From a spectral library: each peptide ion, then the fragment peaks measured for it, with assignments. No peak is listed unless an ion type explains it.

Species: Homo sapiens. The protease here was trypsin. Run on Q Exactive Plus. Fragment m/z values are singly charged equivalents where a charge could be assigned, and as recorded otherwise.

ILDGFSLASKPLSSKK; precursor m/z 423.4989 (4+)
mz = 120.081; y = 47; id = immonium F
mz = 129.102; y = 50; id = y1-H2O
mz = 130.087; y = 7; id = y1-NH3
mz = 145.061; y = 3; id = internal-DG-CO
mz = 147.113; y = 12; id = y1
mz = 157.133; y = 4; id = internal-LA-CO
mz = 173.056; y = 3; id = internal-DG
mz = 173.129; y = 17; id = internal-SL-CO
mz = 183.113; y = 4; id = internal-SL-H2O
mz = 185.128; y = 2; id = internal-LA
mz = 199.180; y = 31; id = a2
mz = 201.123; y = 11; id = internal-SL
mz = 216.135; y = 14; id = y4-H2O 2+
mz = 227.176; y = 10; id = b2
mz = 229.119; y = 4; id = internal-LD
mz = 275.207; y = 2; id = y2
mz = 286.139; y = 4; id = internal-LDG
mz = 287.172; y = 2; id = internal-ASK
mz = 303.168; y = 4; id = internal-SSK
mz = 320.124; y = 6; id = internal-DGF
mz = 353.556; y = 4; id = y10 3+
mz = 399.223; y = 3; id = b4
mz = 405.214; y = 5; id = internal-GFSL
mz = 407.154; y = 2; id = internal-DGFS
mz = 433.207; y = 6; id = internal-LDGF
mz = 449.273; y = 5; id = y4
mz = 513.302; y = 8; id = internal-PLSSK
mz = 562.356; y = 2; id = y5
mz = 605.333; y = 2; id = a6
mz = 615.311; y = 6; id = b6-H2O
mz = 633.320; y = 3; id = b6
mz = 641.396; y = 3; id = y6-H2O
mz = 659.408; y = 68; id = y6
mz = 787.503; y = 8; id = y7
mz = 874.535; y = 19; id = y8
mz = 927.562; y = 7; id = y9-H2O
mz = 945.573; y = 100; id = y9
mz = 1040.645; y = 3; id = y10-H2O
mz = 1058.658; y = 32; id = y10
mz = 1127.671; y = 3; id = y11-H2O
mz = 1145.691; y = 48; id = y11
mz = 1292.752; y = 7; id = y12
mz = 1331.764; y = 3; id = y13-H2O
mz = 1349.776; y = 23; id = y13
mz = 1446.796; y = 6; id = y14-H2O
mz = 1464.809; y = 19; id = y14
Conf.: firm, 99%